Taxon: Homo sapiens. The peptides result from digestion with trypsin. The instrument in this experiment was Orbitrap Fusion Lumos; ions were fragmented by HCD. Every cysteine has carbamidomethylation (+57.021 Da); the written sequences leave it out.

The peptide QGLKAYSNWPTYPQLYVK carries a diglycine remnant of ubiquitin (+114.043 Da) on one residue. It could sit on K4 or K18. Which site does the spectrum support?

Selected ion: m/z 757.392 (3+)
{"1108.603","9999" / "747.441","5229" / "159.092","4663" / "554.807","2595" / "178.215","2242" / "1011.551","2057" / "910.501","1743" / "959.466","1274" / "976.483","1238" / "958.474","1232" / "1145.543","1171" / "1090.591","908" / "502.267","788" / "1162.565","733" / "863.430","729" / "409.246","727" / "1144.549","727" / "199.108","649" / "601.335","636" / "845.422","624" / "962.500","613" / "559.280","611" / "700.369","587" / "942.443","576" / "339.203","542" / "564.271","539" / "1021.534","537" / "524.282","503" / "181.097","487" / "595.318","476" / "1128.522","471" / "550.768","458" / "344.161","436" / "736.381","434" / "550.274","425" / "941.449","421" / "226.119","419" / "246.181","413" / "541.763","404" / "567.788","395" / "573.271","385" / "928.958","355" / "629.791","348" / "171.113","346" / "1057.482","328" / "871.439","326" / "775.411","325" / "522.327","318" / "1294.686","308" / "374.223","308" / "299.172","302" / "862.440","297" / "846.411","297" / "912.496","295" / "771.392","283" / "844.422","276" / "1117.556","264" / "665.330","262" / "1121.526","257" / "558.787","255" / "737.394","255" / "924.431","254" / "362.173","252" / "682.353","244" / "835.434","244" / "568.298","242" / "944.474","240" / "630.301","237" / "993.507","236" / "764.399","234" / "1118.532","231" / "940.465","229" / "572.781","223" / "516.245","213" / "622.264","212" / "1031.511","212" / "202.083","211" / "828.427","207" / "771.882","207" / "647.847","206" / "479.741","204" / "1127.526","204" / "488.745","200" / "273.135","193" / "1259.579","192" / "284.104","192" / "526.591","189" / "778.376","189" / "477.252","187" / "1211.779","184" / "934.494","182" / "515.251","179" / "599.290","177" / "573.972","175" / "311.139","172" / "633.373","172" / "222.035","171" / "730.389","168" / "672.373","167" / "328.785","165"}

site: K4 | peptide: QGLK[+114.0429]AYSNWPTYPQLYVK. Putting the modification on K4 matches y9(2+) at 554.807, y6 at 747.441 and y9 at 1108.603; putting it on K18 does not.

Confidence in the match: high
What each peak is:
m/z 159.092: Imm-W
m/z 171.113: GL internal
m/z 181.097: PT-H2O internal
m/z 199.108: PT internal
m/z 202.083: SN internal
m/z 226.119: PQ internal
m/z 246.181: y2
m/z 299.172: b3
m/z 339.203: PQL internal
m/z 344.161: PTY-H2O internal
m/z 362.173: PTY internal
m/z 374.223: y6(2+)
m/z 409.246: y3
m/z 479.741: b8-H2O(2+)
m/z 488.745: b8(2+)
m/z 502.267: YPQL internal
m/z 522.327: y4
m/z 524.282: b4-NH3
m/z 554.807: y9(2+)
m/z 572.781: b9-H2O(2+)
m/z 573.271: b9-NH3(2+)
m/z 595.318: b5-NH3
m/z 601.335: PQLYV internal
m/z 647.847: y10(2+)
m/z 700.369: PTYPQL internal
m/z 747.441: y6
m/z 775.411: b6
m/z 844.422: b7-H2O
m/z 845.422: b7-NH3
m/z 862.440: b7
m/z 910.501: y7
m/z 958.474: b8-H2O
m/z 959.466: b8-NH3
m/z 976.483: b8
m/z 1011.551: y8
m/z 1090.591: y9-H2O
m/z 1108.603: y9
m/z 1144.549: b9-H2O
m/z 1145.543: b9-NH3
m/z 1162.565: b9
m/z 1294.686: y10